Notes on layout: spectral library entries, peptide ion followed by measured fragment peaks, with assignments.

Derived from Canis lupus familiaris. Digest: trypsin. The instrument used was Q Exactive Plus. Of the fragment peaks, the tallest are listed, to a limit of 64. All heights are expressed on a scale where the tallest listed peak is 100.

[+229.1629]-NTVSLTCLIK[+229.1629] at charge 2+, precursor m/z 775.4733
BEGIN PEAKS
101.071	6
102.055	7
110.072	31
112.087	5
120.081	48
132.081	4
136.076	22
155.081	6
159.092	15
167.082	4
169.134	6
173.150	5
175.119	6
176.160	6
185.092	4
188.159	10
197.129	6
201.124	5
216.099	4
227.103	4
230.170	100 [cleaved tag]
248.180	23
262.151	5
273.213	5
301.245	4
324.156	4
329.240	4
343.254	5
344.214	16 [b1]
345.198	12
376.276	55 [y1]
417.267	9 [a2]
445.260	17 [b2]
458.282	5
463.311	11
471.769	5
489.360	9 [y2]
492.262	10
508.243	5
516.333	4 [a3]
523.347	8
544.331	9 [b3]
552.270	5
571.366	6
577.351	4
602.441	4 [y3]
611.338	4
631.360	14 [b4]
639.336	20
659.393	4
684.450	4
689.404	13
705.466	7 [y4]
744.451	7 [b5]
766.464	6 [parent-18^2]
806.503	8 [y5]
845.494	6 [b6]
948.508	5 [b7]
1006.621	11 [y7]
1061.589	7 [b8]
1206.723	5 [y9]
1392.809	6
1393.806	6
1394.829	8
END PEAKS
Match confidence: 99%

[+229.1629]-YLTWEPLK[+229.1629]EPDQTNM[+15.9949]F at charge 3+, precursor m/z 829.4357
BEGIN PEAKS
101.072	9 [immonium Q]
102.056	11 [immonium E]
103.055	5
104.053	5 [immonium M]
110.072	22
112.087	5
120.081	68 [immonium F]
121.029	6
136.076	48 [immonium Y]
138.055	38
158.130	5
159.092	27 [immonium W]
168.065	11
175.119	12
175.156	7
183.149	6
188.159	9
204.087	11
213.087	6
230.113	5
230.170	100 [cleaved tag]
248.181	37
249.123	12 [y2-64]
341.145	6 [PDQ internal]
346.139	5
365.240	8 [a1]
376.275	28
393.233	21 [b1]
407.225	6
458.280	5
462.743	12
463.308	11
471.749	6
473.327	5
478.252	7
506.319	15 [b2]
557.347	6
568.400	6 [PLK[+229.1629] internal]
585.804	6
589.352	6 [b3-18]
597.321	13
607.364	20 [b3]
617.349	10
626.373	10
649.408	5
650.322	11
697.447	10 [EPLK[+229.1629] internal]
727.456	5
730.424	12
731.438	8
743.415	17
745.447	11 [b8^2]
793.439	14 [b4]
802.430	11
808.088	11 [parent-64^3]
808.417	19 [parent-64^3 iso1]
809.963	14 [b9^2]
894.494	6 [a5]
909.524	5 [PLK[+229.1629]EPD internal]
916.002	9 [b11^2]
916.515	9
922.487	23 [b5]
976.509	6
1138.606	5
END PEAKS
Match confidence: 90%

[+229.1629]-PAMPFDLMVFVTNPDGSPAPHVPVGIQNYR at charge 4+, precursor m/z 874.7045
BEGIN PEAKS
104.053	28 [immonium M]
110.072	16 [immonium H]
120.081	56 [immonium F]
136.076	11 [immonium Y]
138.055	11
159.091	4
166.061	4
169.097	4 [PA internal]
175.119	10 [y1]
201.123	6 [VT internal]
204.086	6
207.125	9 [PH-28 internal]
213.087	6 [PD internal]
219.149	17 [VF-28 internal]
230.170	27 [cleaved tag]
235.119	35 [PH internal]
247.144	13 [VF internal]
248.182	7
270.108	4 [PDG internal]
330.181	5
334.187	8 [PHV internal]
339.130	6
357.139	9 [PDGS internal]
360.155	37 [PFD internal]
376.275	16
398.260	15 [b2]
403.208	5 [PAPH internal]
444.728	20
473.239	4 [PFDL internal]
473.328	7
501.266	25
525.233	6 [PDGSPA internal]
529.301	67 [b3]
562.355	9
566.790	11
578.872	4
579.369	8
616.325	7
640.349	5 [y11^2]
640.851	5 [y11^2 iso1]
661.402	4
724.388	4 [y13^2]
750.388	9 [y6]
759.338	7
773.419	5 [b5]
796.419	6 [y15^2]
858.412	8
865.462	5
887.442	4
888.448	90 [b6]
902.461	16 [y17^2]
929.489	8 [y8-17]
937.013	5
946.510	100 [y8]
959.980	5
1001.533	48 [b7]
1010.011	6 [y19^2]
1010.495	7
1045.578	13 [y9]
1132.572	29 [b8]
1182.618	5
1231.645	10 [b9]
1279.692	25 [y11]
1447.786	11 [y13]
END PEAKS
Match confidence: 99%